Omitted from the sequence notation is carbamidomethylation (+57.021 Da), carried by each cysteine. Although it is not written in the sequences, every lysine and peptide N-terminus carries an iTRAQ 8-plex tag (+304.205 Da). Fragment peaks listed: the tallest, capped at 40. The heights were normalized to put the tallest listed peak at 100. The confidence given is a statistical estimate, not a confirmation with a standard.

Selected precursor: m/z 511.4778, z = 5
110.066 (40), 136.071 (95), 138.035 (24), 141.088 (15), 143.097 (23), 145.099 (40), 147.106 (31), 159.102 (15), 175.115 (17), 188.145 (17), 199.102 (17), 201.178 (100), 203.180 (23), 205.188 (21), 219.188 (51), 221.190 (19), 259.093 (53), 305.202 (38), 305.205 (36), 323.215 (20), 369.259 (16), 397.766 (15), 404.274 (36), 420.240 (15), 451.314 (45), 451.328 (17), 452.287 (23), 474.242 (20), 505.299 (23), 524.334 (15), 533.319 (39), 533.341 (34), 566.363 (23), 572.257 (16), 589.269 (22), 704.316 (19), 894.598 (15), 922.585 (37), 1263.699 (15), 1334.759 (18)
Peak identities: y1 +K = 451.314, b1 2+ +K = 369.259, b2 2+ +G = 397.766, b3 +Q = 922.585, b6 +PEN[+0.9840] = 1263.699, b7 +A = 1334.759, a3 = 894.598
Candidate sequences:
1) KGQPEN[+0.9840]AVYDFEDK [50%]

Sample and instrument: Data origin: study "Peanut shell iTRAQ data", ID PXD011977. The material is from Arachis hypogaea. enzyme=trypsin. Spectra from TripleTOF 5600.